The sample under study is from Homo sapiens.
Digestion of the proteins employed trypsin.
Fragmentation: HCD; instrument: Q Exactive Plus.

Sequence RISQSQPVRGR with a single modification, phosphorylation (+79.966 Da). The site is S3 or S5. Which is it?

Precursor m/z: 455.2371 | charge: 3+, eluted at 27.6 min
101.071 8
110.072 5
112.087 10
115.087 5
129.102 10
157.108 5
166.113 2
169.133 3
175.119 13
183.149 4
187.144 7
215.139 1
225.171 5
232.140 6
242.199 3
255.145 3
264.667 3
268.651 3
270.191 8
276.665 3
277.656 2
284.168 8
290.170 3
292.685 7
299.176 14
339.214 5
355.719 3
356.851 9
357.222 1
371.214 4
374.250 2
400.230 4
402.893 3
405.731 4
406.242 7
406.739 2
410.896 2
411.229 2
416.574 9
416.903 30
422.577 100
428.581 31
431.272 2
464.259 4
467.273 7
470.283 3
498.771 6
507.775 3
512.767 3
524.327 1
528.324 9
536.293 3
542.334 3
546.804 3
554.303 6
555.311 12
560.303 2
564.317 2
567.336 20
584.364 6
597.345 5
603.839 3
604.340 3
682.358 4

What is seen for y_7^2 at 400.230 and y_8^2 at 464.259 fits S3 and does not fit S5. Modified at S3: RIS[Phospho]QSQPVRGR.

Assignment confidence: firm, 98%
Ions assigned: Imm-Q = 101.071 | Imm-R-17 = 112.087 | y_1-18 = 157.108 | y_1 = 175.119 | y_2 = 232.140 | a_2 = 242.199 | b_2 = 270.191 | b_5-98^2 = 277.656 | y_5-17^2 = 284.168 | y_5^2 = 292.685 | b_3-98 = 339.214 | y_3-17 = 371.214 | y_7^2 = 400.230 | prec-98^3 = 422.577 | y_8^2 = 464.259 | b_4-98 = 467.273 | y_4-17 = 470.283 | y_9-98^2 = 498.771 | b_5-98 = 554.303 | y_10-98^2 = 555.311 | y_5-17 = 567.336 | y_5 = 584.364 | b_6-98 = 682.358